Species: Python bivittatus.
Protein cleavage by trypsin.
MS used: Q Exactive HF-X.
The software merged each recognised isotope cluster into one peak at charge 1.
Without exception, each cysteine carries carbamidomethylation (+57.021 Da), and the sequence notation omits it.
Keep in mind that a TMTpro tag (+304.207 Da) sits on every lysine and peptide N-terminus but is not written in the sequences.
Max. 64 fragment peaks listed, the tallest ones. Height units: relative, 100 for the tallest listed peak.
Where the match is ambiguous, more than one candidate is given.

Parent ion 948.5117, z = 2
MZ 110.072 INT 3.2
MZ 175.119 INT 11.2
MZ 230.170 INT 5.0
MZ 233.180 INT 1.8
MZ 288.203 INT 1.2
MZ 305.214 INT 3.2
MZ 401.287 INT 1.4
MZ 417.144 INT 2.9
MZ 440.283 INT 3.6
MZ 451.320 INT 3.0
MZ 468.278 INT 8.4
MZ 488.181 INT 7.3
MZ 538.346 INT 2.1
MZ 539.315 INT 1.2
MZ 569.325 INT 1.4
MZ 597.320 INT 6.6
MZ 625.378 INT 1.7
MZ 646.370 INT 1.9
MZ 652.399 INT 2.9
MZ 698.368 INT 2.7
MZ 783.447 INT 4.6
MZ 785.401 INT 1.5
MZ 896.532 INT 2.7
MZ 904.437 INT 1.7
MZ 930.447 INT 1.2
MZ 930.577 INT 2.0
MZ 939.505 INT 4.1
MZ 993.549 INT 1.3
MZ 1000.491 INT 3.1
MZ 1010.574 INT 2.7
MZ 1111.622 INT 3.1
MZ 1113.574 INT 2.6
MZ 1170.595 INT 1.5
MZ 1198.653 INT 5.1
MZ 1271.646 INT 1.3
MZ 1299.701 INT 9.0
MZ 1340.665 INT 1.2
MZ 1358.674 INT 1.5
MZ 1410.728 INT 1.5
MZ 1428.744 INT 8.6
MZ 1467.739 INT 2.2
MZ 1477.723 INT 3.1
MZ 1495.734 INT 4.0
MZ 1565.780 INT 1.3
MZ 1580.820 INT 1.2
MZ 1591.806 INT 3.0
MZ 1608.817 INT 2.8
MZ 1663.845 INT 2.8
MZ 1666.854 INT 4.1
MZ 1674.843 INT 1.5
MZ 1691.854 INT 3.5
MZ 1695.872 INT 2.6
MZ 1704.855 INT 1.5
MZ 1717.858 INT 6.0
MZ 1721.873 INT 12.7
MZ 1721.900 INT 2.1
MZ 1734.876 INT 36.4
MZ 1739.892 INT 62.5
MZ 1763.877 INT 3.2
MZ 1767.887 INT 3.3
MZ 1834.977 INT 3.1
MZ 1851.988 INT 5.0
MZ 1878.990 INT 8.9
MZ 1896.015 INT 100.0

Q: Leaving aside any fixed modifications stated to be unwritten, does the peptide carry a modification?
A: Nope.

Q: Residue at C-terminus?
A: That is arginine (R).

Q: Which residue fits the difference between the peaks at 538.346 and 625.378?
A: A difference of 87.032 is observed; it matches serine (S), residue mass 87.032.

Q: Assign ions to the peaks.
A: 1896.015 (parent+) | 175.119 (y1+) | 1299.701 (y12+) | 1428.744 (y13+) | 468.278 (b1+) | 597.320 (b2+) | 1198.653 (y11+) | 783.447 (y7+) | 939.505 (parent-H2O++) | 1495.734 (b11+) | 440.283 (a1+) | 305.214 (intact tag) | 110.072 (imm H) | 1000.491 (b6+) | 1111.622 (y10+) | 1477.723 (b11-H2O+) | 1591.806 (b12-NH3+) | 1608.817 (b12+) | 1010.574 (y9+) | 896.532 (y8+) | 698.368 (b3+) | 1113.574 (b7+) | 1467.739 (a11+) | 538.346 (y4+) | 1721.900 (b13+) | 625.378 (y5+) | 785.401 (b4+) | 1410.728 (y13-H2O+) | 1358.674 (b10+) | 1170.595 (b8+) | 569.325 (a2+) | 401.287 (y3+) | 1271.646 (b9+) | 993.549 (y9-NH3+) | 288.203 (y2+) | 1340.665 (b10-H2O+) | 1580.820 (a12+)

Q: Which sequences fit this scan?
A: YETSTNLGTSHLLR
Confidence in the match: very high, 99%

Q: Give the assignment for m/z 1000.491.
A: m/z 1000.491, ion b6+, the first 6 residues (YETSTN), charge 1+.

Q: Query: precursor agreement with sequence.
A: theoretical_mz=948.5109; error=+0.8 ppm.

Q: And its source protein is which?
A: Cytochrome b-c1 complex subunit 2, mitochondrial (LOC103062051, A0A9F5IWR1), residues 72 to 85.

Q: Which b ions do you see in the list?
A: b1, b2, b3, b4, b6, b7, b8, b9, b10, b11, b12 and b13.